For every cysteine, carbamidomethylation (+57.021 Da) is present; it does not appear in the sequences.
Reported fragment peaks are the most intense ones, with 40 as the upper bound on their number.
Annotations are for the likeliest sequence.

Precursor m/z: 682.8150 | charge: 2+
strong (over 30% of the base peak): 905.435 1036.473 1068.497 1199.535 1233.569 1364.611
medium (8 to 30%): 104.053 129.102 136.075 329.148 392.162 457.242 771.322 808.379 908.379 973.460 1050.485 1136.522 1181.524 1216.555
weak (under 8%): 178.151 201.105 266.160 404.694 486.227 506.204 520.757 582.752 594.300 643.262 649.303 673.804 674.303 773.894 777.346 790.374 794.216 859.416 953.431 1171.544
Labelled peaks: {"y2": 329.148, "y3": 457.242, "y4": 594.300, "y6": 859.416, "y7": 973.460, "y8": 1136.522, "y9": 1233.569, "b3": 392.162, "b4": 506.204, "b5": 643.262, "b6": 771.322, "b7": 908.379, "b8": 1036.473, "b9": 1199.535, "y9-NH3": 1216.555, "b9-H2O": 1181.524, "a2": 201.105, "a9": 1171.544, "p-H2O(2+)": 673.804, "p-NH3(2+)": 674.303, "p": 1364.611, "internal-HK": 266.160, "M immonium": 104.053, "Y immonium": 136.075}
Candidate: MPYNHQHKYF, probability 99%
Formula: C64H85N17O15S; Calculated monoisotopic mass: 1363.6132 Da; Mass error: +1.7 ppm; Bonds covered: 9 of 9; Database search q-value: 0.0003; Protein match: Acyl-CoA (8-3)-desaturase (FADS1, O60427); Position in protein: 257-266; Stretches of unproven order: none

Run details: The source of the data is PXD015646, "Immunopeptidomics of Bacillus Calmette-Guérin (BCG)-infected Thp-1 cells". Recorded for this sample: organism: Homo sapiens infected with Mycobacterium bovis BCG; strain: THP-1; material: macrophage-like cells (PMA-differentiated); treatment: infection with BCG-GFP; extract: HLA class I-bound peptides (W6/32 immunoprecipitation); fraction: pooled odd HPLC fractions. Note that the peptides were measured with no protease digestion. Measured on Orbitrap Fusion Lumos.